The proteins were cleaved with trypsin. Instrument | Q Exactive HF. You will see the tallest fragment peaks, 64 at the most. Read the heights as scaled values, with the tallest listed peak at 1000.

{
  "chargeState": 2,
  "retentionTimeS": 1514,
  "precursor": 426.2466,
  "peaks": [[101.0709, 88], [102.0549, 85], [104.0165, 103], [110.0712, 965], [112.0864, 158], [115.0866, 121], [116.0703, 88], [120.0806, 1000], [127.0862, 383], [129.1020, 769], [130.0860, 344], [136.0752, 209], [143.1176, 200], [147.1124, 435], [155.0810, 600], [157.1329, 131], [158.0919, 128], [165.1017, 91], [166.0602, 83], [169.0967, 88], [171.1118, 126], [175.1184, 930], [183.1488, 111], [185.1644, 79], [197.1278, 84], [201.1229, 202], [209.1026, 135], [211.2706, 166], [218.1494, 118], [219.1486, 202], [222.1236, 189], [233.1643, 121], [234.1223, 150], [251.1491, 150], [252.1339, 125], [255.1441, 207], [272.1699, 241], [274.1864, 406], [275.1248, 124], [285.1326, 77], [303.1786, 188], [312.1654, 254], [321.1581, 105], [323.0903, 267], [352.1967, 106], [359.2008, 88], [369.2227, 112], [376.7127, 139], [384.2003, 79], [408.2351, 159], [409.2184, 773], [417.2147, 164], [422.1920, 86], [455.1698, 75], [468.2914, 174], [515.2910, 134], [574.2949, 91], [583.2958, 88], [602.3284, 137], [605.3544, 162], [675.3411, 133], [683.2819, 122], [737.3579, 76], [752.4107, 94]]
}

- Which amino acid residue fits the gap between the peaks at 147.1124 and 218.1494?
  The gap equals 71.0370 and corresponds to alanine (A), which has a residue mass of 71.0371.

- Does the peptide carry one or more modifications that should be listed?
  The answer is no.

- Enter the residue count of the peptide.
  The peptide is 7 residues long.

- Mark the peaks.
  110.07: imm H
120.08: imm F
129.10: y1-H2O
130.09: y1-NH3
147.11: y1
201.12: y2-NH3
218.15: y2
219.15: a2
303.18: y5^2
376.71: y6^2
384.20: b3
422.19: internal FHH
468.29: y4
605.35: y5
752.41: y6

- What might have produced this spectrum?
  1. VFHHLAK (confidence 0.98)

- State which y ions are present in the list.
  y1, y2, y4, y5 and y6.